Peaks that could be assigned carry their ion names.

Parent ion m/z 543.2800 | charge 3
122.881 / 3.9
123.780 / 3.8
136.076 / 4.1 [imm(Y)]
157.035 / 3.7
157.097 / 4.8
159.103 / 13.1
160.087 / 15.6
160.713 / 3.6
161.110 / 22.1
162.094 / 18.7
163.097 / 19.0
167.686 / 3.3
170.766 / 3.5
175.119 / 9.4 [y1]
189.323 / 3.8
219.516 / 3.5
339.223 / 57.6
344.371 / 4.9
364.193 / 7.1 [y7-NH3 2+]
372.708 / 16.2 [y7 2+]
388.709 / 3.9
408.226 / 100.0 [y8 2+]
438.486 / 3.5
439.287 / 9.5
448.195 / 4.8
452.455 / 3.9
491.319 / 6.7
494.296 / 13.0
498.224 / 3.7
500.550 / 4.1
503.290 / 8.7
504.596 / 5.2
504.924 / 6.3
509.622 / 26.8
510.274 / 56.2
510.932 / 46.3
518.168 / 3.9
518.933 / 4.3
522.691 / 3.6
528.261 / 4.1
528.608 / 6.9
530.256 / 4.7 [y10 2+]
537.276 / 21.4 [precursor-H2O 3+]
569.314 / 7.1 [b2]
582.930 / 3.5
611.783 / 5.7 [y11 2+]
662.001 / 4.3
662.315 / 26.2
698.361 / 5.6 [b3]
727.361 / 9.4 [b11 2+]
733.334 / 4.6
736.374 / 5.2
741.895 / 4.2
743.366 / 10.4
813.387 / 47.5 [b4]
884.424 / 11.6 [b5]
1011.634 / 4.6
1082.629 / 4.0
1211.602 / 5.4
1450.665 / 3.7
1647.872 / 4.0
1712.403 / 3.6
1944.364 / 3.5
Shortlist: {"[+304.2054]-TYEDAPASTGRR": "very high"}
Mods: an iTRAQ 8-plex tag on the N-terminus
Formula: C61[13C]7H110N21[15N]O24
Monoisotopic mass: 1626.8269 Da
Error: -5.3 ppm
Backbone bonds with an ion: 6 of 11
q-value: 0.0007
Protein's organism: Phaeodactylum tricornutum
Observed mass: 1626.818 Da

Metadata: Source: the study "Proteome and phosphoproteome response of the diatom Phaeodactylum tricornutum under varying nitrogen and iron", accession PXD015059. The specimen is from Phaeodactylum tricornutum. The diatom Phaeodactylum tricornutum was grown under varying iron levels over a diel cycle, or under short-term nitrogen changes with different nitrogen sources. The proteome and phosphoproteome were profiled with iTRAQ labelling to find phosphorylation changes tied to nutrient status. Experimental condition: material: cells. Proteolysis: trypsin. Run on LTQ Orbitrap Velos.